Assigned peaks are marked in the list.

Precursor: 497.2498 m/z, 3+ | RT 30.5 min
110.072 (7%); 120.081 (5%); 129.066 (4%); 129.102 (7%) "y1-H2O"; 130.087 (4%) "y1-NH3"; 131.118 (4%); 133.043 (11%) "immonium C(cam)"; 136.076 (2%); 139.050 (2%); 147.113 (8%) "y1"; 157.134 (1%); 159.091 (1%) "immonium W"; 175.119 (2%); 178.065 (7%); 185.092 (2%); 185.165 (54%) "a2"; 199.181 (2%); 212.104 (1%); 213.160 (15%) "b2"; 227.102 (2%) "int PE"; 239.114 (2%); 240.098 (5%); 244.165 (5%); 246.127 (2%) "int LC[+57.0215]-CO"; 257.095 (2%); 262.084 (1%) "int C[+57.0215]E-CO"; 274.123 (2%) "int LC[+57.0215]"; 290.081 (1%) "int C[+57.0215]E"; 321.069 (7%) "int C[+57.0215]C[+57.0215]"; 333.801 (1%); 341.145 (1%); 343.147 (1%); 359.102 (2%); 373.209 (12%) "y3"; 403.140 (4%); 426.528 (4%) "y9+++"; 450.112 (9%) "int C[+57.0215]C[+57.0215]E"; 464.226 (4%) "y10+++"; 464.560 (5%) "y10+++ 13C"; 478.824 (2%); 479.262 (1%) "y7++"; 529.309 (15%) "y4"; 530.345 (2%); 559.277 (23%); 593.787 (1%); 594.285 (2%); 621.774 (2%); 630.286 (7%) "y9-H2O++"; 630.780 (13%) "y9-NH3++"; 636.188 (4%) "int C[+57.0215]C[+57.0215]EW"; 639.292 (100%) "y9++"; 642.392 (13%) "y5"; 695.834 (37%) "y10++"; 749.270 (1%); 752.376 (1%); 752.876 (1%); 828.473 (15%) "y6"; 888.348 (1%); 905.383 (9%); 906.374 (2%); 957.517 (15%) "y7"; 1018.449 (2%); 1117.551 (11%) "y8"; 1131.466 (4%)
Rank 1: VLC[+57.0215]C[+57.0215]EWLRPEK
Match confidence: 99%
Next best: -
Formula: C65H104N18O18S2
Error: +3.9 ppm
Matched intensity: 77%
Bond coverage: 9 of 10
Protein: Zinc finger protein 232 (ZNF232, Q9UNY5)
Order not shown by the fragments: P9-E10

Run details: The biological material was derived from Homo sapiens. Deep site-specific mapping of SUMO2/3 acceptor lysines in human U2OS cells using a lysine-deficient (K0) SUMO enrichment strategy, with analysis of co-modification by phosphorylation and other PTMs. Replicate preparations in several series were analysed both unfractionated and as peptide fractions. Recorded for this sample: strain: U2OS; material: cells; method: Q Exactive HF; fraction: F5. The proteins underwent trypsin digestion. Acquired with HCD fragmentation.